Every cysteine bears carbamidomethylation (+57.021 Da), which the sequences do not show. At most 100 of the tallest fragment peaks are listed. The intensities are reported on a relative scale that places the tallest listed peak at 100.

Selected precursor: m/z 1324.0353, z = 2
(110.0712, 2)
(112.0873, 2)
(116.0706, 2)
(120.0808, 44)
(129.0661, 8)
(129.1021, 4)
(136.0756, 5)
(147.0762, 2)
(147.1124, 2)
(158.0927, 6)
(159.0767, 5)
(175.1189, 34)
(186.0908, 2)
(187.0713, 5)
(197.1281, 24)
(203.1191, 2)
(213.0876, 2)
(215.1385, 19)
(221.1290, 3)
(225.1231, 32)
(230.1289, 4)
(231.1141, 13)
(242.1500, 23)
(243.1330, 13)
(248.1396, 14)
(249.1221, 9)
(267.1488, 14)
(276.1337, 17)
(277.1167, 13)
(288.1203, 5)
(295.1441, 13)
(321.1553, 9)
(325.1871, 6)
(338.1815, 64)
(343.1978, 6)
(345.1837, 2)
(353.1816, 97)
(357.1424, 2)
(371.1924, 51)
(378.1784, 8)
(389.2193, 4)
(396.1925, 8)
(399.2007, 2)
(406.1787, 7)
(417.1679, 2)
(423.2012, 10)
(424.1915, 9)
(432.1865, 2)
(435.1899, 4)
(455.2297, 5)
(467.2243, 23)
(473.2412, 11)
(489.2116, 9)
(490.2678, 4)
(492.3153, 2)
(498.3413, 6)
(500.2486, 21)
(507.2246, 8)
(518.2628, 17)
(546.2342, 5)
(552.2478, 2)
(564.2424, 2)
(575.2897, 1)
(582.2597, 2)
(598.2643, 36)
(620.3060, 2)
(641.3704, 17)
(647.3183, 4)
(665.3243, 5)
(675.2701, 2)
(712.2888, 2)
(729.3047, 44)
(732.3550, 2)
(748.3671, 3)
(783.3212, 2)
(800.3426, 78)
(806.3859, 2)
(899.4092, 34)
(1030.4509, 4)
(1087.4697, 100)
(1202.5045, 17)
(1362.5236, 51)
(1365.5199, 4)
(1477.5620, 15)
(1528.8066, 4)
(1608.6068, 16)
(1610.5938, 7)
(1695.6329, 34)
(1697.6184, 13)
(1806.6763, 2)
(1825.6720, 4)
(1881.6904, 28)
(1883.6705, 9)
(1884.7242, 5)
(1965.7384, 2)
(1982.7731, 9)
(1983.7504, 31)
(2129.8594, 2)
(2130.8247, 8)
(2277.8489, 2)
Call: ELQFFTGESMDCDGMVAMMEYR, near certain, 99%
Modifications: only the fixed ones
Formula: C111H167N27O38S5
Calculated mass: 2646.0569 Da
Precursor error: -0.3 ppm
Intensity explained: 80%
Bonds covered: 19 of 21
Residues the ladder does not order: E1-L2, G7-E8
Annotated peaks: 112.0873 [R-NH3 immonium]; 120.0808 [F immonium]; 136.0756 [Y immonium]; 158.0927 [y1-NH3]; 159.0767 [internal TG]; 175.1189 [y1]; 187.0713 [internal GE]; 203.1191 [internal MV-CO]; 215.1385 [a2]; 221.1290 [internal FT-CO]; 225.1231 [b2-H2O]; 231.1141 [internal MV]; 242.1500 [internal LQ]; 243.1330 [b2]; 248.1396 [internal QF-CO]; 249.1221 [internal FT]; 267.1488 [internal FF-CO]; 276.1337 [internal QF]; 288.1203 [internal TGE]; 295.1441 [internal FF]; 321.1553 [y2-NH3]; 338.1815 [y2]; 343.1978 [a3]; 353.1816 [b3-H2O]; 371.1924 [b3]; 378.1784 [internal FFT-H2O]; 389.2193 [internal LQF]; 396.1925 [internal FFT]; 423.2012 [internal QFF]; 435.1899 [internal FTGE]; 467.2243 [y3]; 490.2678 [a4]; 500.2486 [b4-H2O]; 518.2628 [b4]; 598.2643 [y4]; 647.3183 [b5-H2O]; 665.3243 [b5]; 729.3047 [y5]; 748.3671 [b6-H2O]; 783.3212 [y6-NH3]; 800.3426 [y6]; 899.4092 [y7]; 1030.4509 [y8]; 1087.4697 [y9]; 1202.5045 [y10]; 1362.5236 [y11]; 1477.5620 [y12]; 1608.6068 [y13]; 1695.6329 [y14]; 1806.6763 [y15-H2O]; 1881.6904 [y16]

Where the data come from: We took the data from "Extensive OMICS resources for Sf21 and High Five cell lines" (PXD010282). Organisms in this study: Spodoptera frugiperda and Trichoplusia ni. Conditions of this sample: strain: Sf21; material: cells; extract: tryptic peptides, high pH reversed-phase prefractionated; method: MaxQuant Andromeda peak list, HCD FTMS. Digested with trypsin. Charge deconvolution was applied to those fragments whose charge was readable.